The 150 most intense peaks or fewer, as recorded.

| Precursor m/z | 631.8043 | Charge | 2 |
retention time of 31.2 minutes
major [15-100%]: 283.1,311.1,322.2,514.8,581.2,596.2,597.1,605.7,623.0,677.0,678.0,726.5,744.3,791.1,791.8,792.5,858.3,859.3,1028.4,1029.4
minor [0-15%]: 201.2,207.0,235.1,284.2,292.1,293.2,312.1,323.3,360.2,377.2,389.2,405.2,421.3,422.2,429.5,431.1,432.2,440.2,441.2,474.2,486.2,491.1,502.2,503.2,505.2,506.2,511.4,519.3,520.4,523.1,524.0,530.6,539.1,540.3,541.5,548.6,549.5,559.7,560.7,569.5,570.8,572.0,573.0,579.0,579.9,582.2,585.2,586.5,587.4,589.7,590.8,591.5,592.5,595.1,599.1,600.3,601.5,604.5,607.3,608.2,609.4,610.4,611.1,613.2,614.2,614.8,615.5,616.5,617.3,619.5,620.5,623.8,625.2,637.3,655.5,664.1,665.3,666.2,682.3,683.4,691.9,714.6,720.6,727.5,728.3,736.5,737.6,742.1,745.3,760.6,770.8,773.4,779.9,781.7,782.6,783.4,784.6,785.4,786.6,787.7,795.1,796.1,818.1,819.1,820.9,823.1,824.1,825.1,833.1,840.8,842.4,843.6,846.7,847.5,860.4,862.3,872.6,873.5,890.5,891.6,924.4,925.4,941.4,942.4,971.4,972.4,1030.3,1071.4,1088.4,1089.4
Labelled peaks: 322.2 -> y2 +FR, 421.3 -> y3 +V, 581.2 -> y4 +C(cam), 744.3 -> y5 +Y, 858.3 -> y6 +N, 971.4 -> y7 +L, 1028.4 -> y8 +G, 514.8 -> y8^2+, 596.2 -> y9^2+ +Y, 235.1 -> b2 +AY, 292.1 -> b3 +G, 405.2 -> b4 +L, 519.3 -> b5 +N, 682.3 -> b6 +Y, 842.4 -> b7 +C(cam), 941.4 -> b8 +V, 1088.4 -> b9 +F, 502.2 -> b5-NH3, 665.3 -> b6-NH3, 924.4 -> b8-NH3, 207.0 -> a2, 377.2 -> a4, 623.0 -> p-H2O^2+, 422.2 -> y3 isotope, 503.2 -> b5-NH3 isotope, 520.4 -> b5 isotope, 582.2 -> y4 isotope, 666.2 -> b6-NH3 isotope, 683.4 -> b6 isotope, 745.3 -> y5 isotope, 859.3 -> y6 isotope, 925.4 -> b8-NH3 isotope, 942.4 -> b8 isotope, 972.4 -> y7 isotope, 1029.4 -> y8 isotope, 1089.4 -> b9 isotope
Leading candidate: AYGLNYC(cam)VFR, 0.99
Modifications: carbamidomethylation on C7 | Elemental formula: C58H83N15O15S | Calculated mass: 1261.5914 Da | Precursor mass error: +2.1 ppm | Precursor neutral mass: 1261.594 Da | Stretches of unproven order: none

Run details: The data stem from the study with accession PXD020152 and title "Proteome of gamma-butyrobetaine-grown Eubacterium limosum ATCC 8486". Organism: Eubacterium limosum. Recorded for this sample: strain: ATCC 8486; genome: CP019962.1; material: cells; treatment: gamma-butyrobetaine as growth substrate; dose: 50 mM; medium: defined anaerobic low salt medium. The enzyme used for digestion was trypsin. Analysis was carried out on Orbitrap Fusion. Expect fragment mass errors of up to 0.5 m/z.